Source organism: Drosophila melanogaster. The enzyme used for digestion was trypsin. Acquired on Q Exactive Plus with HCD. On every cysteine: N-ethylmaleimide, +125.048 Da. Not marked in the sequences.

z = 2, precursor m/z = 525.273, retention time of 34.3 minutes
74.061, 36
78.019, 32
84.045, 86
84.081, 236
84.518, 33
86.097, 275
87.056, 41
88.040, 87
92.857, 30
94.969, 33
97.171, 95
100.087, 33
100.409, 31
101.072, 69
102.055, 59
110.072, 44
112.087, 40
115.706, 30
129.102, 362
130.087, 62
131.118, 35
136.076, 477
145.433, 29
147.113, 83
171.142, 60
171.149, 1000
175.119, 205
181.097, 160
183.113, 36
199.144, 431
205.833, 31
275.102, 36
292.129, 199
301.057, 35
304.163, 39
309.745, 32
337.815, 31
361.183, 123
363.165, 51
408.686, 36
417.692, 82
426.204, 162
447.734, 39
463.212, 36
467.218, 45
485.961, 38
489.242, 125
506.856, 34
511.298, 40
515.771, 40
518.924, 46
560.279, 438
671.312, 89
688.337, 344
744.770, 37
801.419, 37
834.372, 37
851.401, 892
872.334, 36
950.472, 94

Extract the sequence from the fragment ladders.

Precursor: m/z 525.273; charge: 2+; neutral mass: 1048.531 Da.

y fragments, read from the C-terminus, starting with one water and one proton (19.018):
y1 175.119: +156.101 = R
y2 304.163: +129.044 = E
y3 361.183: +57.020 = G
y4 489.242: +128.059 = Q
y5 560.279: +71.037 = A
y6 688.337: +128.058 = Q
y7 851.401: +163.064 = Y
y8 950.472: +99.071 = V
Last y ion to MH+: 99.07 = V

Matched to VVYQAQGER, 1048.530 Da calc.

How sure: very high
Ion assignments:
175.119: y1
304.163: y2
361.183: y3
489.242: y4
560.279: y5
688.337: y6
851.401: y7
426.204: y7++
950.472: y8
199.144: b2
671.312: y6-NH3
834.372: y7-NH3
417.692: y7-NH3++
171.149: a2
292.129: internal YQ
363.165: internal YQA
84.045: immonium E-H2O
101.072: immonium Q
102.055: immonium E
112.087: immonium R-NH3
136.076: immonium Y